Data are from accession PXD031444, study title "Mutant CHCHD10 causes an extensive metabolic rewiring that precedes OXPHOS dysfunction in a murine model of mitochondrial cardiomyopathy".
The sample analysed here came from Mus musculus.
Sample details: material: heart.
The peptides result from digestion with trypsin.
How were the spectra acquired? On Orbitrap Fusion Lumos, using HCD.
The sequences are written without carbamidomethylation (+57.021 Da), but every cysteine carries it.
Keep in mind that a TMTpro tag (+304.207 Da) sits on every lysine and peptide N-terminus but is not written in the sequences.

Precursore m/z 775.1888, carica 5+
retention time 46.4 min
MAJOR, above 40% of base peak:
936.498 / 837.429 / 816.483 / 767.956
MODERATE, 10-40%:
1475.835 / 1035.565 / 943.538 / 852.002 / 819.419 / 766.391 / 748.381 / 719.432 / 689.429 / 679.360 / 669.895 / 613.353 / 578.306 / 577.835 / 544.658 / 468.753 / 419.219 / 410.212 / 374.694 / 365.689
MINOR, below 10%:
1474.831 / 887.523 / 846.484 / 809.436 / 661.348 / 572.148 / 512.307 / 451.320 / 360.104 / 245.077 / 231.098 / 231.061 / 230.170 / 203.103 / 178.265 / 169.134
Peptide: GSETSAVVTEEDDDDEDAAPPVIAPRPDHTK [99%]
Modifications: only the fixed ones
Formula: C151[13C]14H261N39[15N]4O63
Calculated mass: 3870.8892 Da
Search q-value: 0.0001
Protein match: Serine/threonine-protein kinase PAK 2 (Pak2, Q8CIN4)
Residues: 161-191
Observed mass: 3870.908 Da
Stretches of unproven order: G1-E3, T9-D17, P25-D28, H29-T30
Interpreted peaks:
816.483  y12^2
837.429  b6
936.498  b7
767.956  y11^2
544.658  y12^3
748.381  b5-H2O
669.895  y9^2
689.429  y3
613.353  y8^2
766.391  b5
852.002  y13^2
577.835  y7^2
1035.565  b8
819.419  b6-H2O
719.432  y10^2
578.306  b3
679.360  b4
231.098  internal ET
512.307  y11^3
360.104  internal EDD
809.436  a6
451.320  y1
231.061  internal DD
661.348  b4-H2O
245.077  internal ED
887.523  y14^2
203.103  internal ET-CO